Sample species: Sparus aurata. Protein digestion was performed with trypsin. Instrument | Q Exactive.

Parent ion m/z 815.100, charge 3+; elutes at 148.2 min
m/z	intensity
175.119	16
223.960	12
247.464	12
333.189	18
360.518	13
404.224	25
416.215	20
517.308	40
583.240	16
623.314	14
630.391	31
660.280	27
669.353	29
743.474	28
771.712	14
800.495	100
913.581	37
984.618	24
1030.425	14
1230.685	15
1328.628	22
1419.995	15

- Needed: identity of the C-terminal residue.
  It is arginine (R).

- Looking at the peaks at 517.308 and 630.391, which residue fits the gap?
  Delta = 113.083; match: leucine or isoleucine (L/I) (residue mass 113.084).

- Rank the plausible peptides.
  VTNTPGVVSDATADMALGLLLASAR [99%]

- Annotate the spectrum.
  175.119 [y1]; 333.189 [y3]; 404.224 [y4]; 416.215 [b4]; 517.308 [y5]; 630.391 [y6]; 669.353 [b7]; 743.474 [y7]; 800.495 [y8]; 913.581 [y9]; 984.618 [y10]; 1230.685 [y12]; 1328.628 [b14]

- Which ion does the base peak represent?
  The signal at m/z 800.495 corresponds to y8, namely the last 8 residues (GLLLASAR), charge 1+.

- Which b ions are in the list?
  b4, b7 and b14.

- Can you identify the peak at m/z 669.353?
  m/z 669.353 represents b7, namely the first 7 residues (VTNTPGV), charge 1+.

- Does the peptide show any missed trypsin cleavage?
  No, none.